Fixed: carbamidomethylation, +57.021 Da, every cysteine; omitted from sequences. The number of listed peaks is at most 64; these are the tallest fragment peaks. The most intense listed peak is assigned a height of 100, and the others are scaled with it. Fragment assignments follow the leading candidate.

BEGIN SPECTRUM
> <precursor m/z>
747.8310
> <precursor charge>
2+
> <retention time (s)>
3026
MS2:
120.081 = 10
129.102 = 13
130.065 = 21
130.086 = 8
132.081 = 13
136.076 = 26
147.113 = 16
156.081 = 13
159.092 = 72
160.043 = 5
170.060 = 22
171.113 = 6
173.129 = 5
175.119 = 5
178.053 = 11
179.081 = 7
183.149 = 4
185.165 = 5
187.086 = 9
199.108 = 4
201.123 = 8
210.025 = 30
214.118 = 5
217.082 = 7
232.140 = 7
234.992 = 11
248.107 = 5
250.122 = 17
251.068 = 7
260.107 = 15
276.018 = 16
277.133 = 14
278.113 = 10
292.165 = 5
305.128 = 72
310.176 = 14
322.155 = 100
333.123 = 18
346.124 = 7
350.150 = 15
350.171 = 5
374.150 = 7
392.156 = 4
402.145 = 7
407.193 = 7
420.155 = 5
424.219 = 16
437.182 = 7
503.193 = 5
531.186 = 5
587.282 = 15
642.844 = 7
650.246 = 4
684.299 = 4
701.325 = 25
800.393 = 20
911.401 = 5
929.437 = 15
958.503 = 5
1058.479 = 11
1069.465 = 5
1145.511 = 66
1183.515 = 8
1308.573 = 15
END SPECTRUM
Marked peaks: y1+ +K (147.113), y2+ +Y (310.176), y3+ +N (424.219), y4+ +Y (587.282), y5+ +N (701.325), y6+ +V (800.393), y7+ +E (929.437), y8+ +E (1058.479), y9+ +S (1145.511), y10+ +Y (1308.573), b2+ +WY (350.150), b3+ +S (437.182), y1-H2O+ (129.102), y1-NH3+ (130.086), y2-H2O+ (292.165), y3-NH3+ (407.193), y5-NH3+ (684.299), a2+ (322.155), internal VN (214.118), internal SE (217.082), internal NY (278.113), internal SEE (346.124), internal NYN (392.156), imm. Y (136.076), imm. W (159.092)
Proposed sequence: WYSEEVNYNYK (99%)
Elemental formula: C70H91N15O22 | Monoisotopic mass: 1493.6463 Da | Precursor error: +0.8 ppm | Source protein: Peptidase S1 domain-containing protein (PLOB_00020214, A0ABN8RFY5) | Residues the ladder does not order: none

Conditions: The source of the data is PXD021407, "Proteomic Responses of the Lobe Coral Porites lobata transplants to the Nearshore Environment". Sample organism: Porites lobata. Recorded for this sample: material: coral fragment; extract: host S9 post-mitochondrial protein fraction, tryptic digest. Proteolytic enzyme: trypsin. Acquisition: HCD on Q Exactive.